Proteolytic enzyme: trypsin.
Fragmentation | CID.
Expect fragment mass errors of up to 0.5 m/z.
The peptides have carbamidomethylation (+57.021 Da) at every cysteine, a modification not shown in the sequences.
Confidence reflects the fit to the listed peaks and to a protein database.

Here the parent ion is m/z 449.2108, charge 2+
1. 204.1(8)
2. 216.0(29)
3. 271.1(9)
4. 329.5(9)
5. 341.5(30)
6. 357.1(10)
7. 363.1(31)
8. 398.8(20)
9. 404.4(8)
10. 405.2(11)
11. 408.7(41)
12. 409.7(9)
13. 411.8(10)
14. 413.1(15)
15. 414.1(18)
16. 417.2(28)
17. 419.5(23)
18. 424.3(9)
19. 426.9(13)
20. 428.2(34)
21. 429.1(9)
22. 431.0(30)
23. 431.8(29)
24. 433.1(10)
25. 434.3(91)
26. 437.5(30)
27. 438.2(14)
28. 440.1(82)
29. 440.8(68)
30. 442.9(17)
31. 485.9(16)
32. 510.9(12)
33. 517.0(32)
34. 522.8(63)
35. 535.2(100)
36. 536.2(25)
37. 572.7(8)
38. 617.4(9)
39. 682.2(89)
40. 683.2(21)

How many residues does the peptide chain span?
The peptide has 8 residues.

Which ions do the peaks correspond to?
- 204.1: y2 +GK
- 438.2: y4 +SF
- 535.2: y5 +P
- 682.2: y6 +M[Oxidation]
- 398.8: y7(2+) +N
- 216.0: b2 +TN
- 363.1: b3 +M[Oxidation]
- 440.1: precursor-18(2+)
- 536.2: y5 M+1
- 683.2: y6 M+1

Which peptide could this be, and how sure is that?
TNM[Oxidation]PSFGK, very high, 98%

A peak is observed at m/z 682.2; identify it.
The signal at m/z 682.2 is annotated y6: the last 6 residues (MPSFGK), charge 1+.

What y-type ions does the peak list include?
y2, y4, y5, y6 and y7.

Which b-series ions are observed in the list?
b2 and b3.

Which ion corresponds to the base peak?
What appears at m/z 535.2 is y5, namely the last 5 residues (PSFGK), charge 1+.